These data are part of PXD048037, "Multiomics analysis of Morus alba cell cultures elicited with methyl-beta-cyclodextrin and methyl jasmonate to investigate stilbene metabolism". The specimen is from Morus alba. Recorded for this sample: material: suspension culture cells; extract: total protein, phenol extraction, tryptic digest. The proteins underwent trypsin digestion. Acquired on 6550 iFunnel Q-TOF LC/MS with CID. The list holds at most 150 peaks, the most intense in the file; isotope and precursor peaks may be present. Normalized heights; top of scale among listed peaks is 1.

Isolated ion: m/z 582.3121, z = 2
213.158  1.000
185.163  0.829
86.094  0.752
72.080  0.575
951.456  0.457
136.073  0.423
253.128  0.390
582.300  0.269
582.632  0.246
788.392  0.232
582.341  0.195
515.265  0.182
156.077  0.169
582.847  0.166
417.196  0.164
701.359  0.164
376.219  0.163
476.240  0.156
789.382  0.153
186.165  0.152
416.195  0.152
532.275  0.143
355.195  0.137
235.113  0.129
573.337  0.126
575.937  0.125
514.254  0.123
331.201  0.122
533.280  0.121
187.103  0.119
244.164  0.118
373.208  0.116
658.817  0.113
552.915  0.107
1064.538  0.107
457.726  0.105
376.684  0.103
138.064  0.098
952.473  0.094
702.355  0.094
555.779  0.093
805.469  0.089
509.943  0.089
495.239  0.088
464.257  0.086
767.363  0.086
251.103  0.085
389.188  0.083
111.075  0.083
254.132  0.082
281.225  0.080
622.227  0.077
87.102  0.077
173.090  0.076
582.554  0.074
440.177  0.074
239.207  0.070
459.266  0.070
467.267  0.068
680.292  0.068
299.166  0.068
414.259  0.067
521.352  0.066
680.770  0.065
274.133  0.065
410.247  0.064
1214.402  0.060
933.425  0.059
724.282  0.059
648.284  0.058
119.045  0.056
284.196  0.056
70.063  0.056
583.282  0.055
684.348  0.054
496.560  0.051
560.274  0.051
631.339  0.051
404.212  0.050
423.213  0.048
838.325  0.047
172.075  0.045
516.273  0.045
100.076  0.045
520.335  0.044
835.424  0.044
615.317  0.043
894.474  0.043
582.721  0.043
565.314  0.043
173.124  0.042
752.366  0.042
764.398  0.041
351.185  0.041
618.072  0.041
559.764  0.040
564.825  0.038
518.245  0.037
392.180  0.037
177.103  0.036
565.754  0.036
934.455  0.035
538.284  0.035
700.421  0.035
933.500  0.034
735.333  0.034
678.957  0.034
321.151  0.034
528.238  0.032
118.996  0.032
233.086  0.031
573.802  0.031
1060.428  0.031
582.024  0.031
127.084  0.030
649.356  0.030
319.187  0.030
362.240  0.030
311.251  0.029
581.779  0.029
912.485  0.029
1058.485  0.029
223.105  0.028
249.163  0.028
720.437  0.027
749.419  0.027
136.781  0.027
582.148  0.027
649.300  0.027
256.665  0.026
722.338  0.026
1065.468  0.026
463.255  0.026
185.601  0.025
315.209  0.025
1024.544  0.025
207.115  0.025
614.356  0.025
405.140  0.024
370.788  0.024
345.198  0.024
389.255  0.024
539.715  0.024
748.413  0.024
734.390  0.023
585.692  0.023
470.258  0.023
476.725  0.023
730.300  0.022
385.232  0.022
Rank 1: VLYSSVVYPH, 0.99
Modified residues: none
Formula: C56H82N12O15
Mass error: +6.3 ppm
Cleavages seen: 8 of 9
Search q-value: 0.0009
Precursor neutral mass: 1162.610 Da
Residues whose order the peaks leave open: S5-V6
Ion assignments: 213.16 b2, 185.16 a2, 86.09 Imm-L/I, 72.08 Imm-V, 951.46 y8, 136.07 Imm-Y, 253.13 y2, 788.39 y7, 515.27 y4, 156.08 y1, 701.36 y6, 376.22 b3, 476.24 y8 2+, 186.17 a2 13C, 416.20 y3, 532.28 b5-H2O, 373.21 int SSVV, 1064.54 y9, 138.06 y1-H2O, 251.10 int YS, 254.13 y2 13C, 70.06 Imm-P, 631.34 b6-H2O, 516.27 y4 13C, 351.19 y6 2+, 573.80 parent-NH3 2+, 649.36 b6, 463.26 b4, 748.41 b7